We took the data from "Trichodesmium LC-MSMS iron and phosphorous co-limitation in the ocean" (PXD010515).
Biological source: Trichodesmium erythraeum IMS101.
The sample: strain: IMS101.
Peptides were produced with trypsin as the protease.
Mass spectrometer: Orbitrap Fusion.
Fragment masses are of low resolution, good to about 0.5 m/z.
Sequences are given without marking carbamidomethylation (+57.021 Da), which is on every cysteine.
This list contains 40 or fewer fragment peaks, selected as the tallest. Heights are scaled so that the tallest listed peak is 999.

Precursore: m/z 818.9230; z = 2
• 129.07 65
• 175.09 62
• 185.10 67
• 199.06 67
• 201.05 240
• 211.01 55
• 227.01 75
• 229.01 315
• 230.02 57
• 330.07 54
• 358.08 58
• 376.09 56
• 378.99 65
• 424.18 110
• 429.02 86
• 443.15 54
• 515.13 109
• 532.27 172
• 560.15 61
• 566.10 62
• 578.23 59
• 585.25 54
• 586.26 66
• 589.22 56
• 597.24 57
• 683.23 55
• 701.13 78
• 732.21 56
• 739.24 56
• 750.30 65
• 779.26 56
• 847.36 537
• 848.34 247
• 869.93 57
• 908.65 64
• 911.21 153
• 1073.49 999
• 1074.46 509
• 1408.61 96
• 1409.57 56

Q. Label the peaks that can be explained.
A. {"y1 +R": 175.09, "y4 +PFL": 532.27, "y6 +FA": 750.30, "y7 +P": 847.36, "y7²⁺": 424.18, "y9 +PE": 1073.49, "y12 +FST": 1408.61, "b2 +VE": 229.01, "b3 +F": 376.09, "y4-NH3": 515.13, "y5-H2O": 585.25, "y5-NH3": 586.26, "b2-H2O": 211.01, "b3-H2O": 358.08, "a2": 201.05, "y7 isotope": 848.34, "y9 isotope": 1074.46, "y12 isotope": 1409.57}

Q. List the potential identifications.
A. VEFSTPEPFAPFLR
Confidence in the match: 99%
Alternatives: -

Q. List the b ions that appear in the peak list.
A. b2 and b3.

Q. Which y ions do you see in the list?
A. y1, y4, y6, y7, y9 and y12.

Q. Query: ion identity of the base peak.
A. Ion y9 is the peak at m/z 1073.49: the last 9 residues (PEPFAPFLR), charge 1+.

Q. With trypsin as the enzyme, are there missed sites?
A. No.